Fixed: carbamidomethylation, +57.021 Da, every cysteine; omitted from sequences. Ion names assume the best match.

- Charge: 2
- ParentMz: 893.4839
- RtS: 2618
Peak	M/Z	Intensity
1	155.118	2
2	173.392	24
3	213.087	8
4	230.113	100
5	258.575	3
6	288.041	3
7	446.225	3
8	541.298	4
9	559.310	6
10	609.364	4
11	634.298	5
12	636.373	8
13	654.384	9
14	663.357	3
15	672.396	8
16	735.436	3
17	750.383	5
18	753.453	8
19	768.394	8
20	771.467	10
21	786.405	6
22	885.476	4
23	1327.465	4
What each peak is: y2 +PN = 230.113, b5 = 446.225, b6 +L = 559.310, b7 +L = 672.396, b8 +V = 771.467, y2-NH3 = 213.087, b6-H2O = 541.298, b7-H2O = 654.384, b8-H2O = 753.453
Best hit: GSTVTLLVSSGPASVTVPN
Est. probability: 90%
Could also be: n/a
Modifications: none
Chemical formula: C77H132N20O28
Calculated mass: 1784.9520 Da
Mass error: +0.7 ppm
Matched intensity: 66%
Species: Ferrimicrobium acidiphilum
Peptide ends: one end was not made by the enzyme
Stretches of unproven order: G1-T5, S9-V17, P18-N19

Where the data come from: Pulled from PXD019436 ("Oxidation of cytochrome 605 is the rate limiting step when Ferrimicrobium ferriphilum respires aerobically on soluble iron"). The material is from Ferrimicrobium acidiphilum DSM 19497. Sample details: run type: fraction series; strain: DSM 19497; material: cells; fraction: basic reverse phase fraction 12. Proteins were digested with trypsin. Spectra were acquired by HCD fragmentation; the instrument was Orbitrap Fusion.